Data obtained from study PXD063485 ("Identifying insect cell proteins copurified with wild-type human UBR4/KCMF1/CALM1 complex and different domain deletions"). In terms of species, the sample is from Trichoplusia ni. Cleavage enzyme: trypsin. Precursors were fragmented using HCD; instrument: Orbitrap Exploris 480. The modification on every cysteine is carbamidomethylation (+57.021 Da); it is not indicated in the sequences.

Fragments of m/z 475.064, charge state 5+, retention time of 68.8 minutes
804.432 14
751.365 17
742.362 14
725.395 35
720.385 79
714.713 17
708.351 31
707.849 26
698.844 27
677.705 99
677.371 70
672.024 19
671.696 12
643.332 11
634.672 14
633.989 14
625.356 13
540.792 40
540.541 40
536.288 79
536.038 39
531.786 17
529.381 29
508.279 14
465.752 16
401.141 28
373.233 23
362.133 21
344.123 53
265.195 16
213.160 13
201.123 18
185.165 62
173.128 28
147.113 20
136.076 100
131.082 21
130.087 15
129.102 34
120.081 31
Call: LVESLRETQERLGDSELRLK
How sure: high, 90%
Also possible: none
Protein match: Liprin-alpha-1 isoform X1 (LOC113500255, A0A7E5W8E7)
Residues: 45-64
Species: Trichoplusia ni
Precursor neutral mass: 2370.284 Da
Order not shown by the fragments: L1-V2, S4-D14, S15-E16, L17-L19
Fragment ions:
804.432 14 unknown
751.365 17 unknown
742.362 14 unknown
725.395 35 unknown
720.385 79 y18+++
714.713 17 unknown
708.351 31 unknown
707.849 26 unknown
698.844 27 unknown
677.705 99 y17+++ iso1
677.371 70 y17+++
672.024 19 unknown
671.696 12 unknown
643.332 11 unknown
634.672 14 unknown
633.989 14 unknown
625.356 13 unknown
540.792 40 unknown
540.541 40 unknown
536.288 79 unknown
536.038 39 unknown
531.786 17 unknown
529.381 29 y4
508.279 14 unknown
465.752 16 unknown
401.141 28 unknown
373.233 23 y6++
362.133 21 unknown
344.123 53 unknown
265.195 16 y4++
213.160 13 b2
201.123 18 unknown
185.165 62 a2
173.128 28 unknown
147.113 20 y1
136.076 100 unknown
131.082 21 unknown
130.087 15 y1-NH3
129.102 34 y1-H2O
120.081 31 unknown